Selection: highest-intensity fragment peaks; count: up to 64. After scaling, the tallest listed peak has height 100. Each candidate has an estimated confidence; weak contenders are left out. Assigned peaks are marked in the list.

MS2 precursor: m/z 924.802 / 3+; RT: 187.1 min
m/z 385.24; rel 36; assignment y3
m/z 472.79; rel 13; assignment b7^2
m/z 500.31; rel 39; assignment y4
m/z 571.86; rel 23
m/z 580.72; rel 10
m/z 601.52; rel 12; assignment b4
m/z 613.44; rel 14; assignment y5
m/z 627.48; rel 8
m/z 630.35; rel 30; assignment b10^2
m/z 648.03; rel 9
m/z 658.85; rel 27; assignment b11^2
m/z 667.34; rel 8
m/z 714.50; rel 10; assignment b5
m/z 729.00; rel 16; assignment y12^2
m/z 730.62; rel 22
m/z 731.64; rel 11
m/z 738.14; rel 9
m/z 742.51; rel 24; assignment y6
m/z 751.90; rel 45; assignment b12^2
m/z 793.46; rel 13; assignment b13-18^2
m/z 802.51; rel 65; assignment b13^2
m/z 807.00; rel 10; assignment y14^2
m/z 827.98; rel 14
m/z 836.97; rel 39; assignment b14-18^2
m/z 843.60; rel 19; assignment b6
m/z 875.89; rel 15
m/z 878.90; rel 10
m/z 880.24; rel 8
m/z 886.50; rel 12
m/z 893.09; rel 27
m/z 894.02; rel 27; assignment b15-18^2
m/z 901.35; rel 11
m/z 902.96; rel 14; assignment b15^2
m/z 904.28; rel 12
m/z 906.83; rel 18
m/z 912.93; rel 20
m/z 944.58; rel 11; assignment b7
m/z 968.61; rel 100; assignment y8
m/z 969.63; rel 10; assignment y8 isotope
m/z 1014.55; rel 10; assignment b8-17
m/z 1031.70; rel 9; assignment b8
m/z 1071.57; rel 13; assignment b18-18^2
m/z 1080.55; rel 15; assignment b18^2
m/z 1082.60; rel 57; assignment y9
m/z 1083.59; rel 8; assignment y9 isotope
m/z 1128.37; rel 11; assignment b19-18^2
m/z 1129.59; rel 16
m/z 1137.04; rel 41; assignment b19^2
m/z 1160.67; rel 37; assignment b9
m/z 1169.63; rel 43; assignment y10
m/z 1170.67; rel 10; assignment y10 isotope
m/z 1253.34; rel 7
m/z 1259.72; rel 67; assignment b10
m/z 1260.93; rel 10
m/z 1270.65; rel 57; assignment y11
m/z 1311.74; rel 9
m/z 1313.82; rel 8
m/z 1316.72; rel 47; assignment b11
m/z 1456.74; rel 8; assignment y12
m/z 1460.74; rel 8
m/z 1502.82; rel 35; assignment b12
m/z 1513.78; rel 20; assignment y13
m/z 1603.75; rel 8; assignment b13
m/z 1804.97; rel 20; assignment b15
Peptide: [+229.1629]-SGNLLETSEVGWTSNPEELDPIR
Confidence: 0.99
Mods: a TMT 6/10/11-plex tag on the N-terminus; Calculated monoisotopic mass: 2771.3817 Da; Backbone bonds with an ion: 16 of 22; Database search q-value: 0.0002; Measured neutral mass: 2771.384 Da

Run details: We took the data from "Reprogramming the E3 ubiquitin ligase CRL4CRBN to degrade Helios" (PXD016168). The specimen is from Homo sapiens. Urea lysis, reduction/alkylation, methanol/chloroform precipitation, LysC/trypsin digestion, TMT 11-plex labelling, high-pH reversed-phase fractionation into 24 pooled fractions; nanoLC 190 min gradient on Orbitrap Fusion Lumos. Digestion of the proteins employed trypsin. Instrument used: Orbitrap Fusion Lumos. Fragmentation used: CID. Fragment m/z values are accurate only to about 0.5.